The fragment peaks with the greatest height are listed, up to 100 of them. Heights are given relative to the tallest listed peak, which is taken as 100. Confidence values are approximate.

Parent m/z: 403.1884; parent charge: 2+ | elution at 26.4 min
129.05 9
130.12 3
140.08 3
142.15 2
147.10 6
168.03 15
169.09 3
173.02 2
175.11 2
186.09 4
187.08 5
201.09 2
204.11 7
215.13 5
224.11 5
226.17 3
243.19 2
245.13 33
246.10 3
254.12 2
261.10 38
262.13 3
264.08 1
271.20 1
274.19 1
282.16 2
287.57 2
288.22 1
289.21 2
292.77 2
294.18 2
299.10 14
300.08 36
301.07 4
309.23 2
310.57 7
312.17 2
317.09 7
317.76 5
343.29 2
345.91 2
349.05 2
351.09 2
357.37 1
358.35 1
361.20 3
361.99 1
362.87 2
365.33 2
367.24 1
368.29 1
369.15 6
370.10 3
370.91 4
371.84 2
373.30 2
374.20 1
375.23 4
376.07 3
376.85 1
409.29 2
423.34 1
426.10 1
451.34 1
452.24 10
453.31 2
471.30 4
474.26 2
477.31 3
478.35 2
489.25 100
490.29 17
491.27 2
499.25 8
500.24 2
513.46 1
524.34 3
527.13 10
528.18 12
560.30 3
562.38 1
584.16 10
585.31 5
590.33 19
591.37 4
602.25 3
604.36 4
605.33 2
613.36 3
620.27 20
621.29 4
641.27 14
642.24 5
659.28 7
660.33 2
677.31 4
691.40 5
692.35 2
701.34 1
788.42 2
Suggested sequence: QGMPMGGK [0.99]
Mods: none; Formula: C32H56N10O10S2; Calculated monoisotopic mass: 804.3622 Da; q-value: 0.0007; Protein: Large ribosomal subunit protein uL5 (rplE, Q601K2); Residues: 81-88; Organism: Mesomycoplasma hyopneumoniae; Precursor neutral mass: 804.362 Da; Stretches of unproven order: P4-M5
Interpreted peaks: 489.25: y5, 261.10: y3, 300.08: b3-NH3, 245.13: y5++, 620.27: y6, 490.29: y5 isotope, 168.03: b2-H2O, 299.10: b3-H2O, 641.27: b7-H2O, 528.18: b5-NH3, 584.16: b6-H2O, 527.13: b5-H2O, 129.05: y1-H2O, 204.11: y2, 659.28: b7, 317.09: b3, 147.10: y1, 585.31: b6-H2O isotope, 187.08: y2-NH3, 621.29: y6 isotope, 677.31: y7, 602.25: b6, 660.33: b7 isotope

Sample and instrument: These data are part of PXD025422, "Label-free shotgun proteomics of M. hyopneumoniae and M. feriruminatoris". Organisms in this study: Mesomycoplasma hyopneumoniae 232 and Mycoplasma feriruminatoris. The proteins underwent trypsin digestion. MS2 spectra: CID, acquired on LTQ Orbitrap Velos. Fragment tolerance: 0.5 m/z.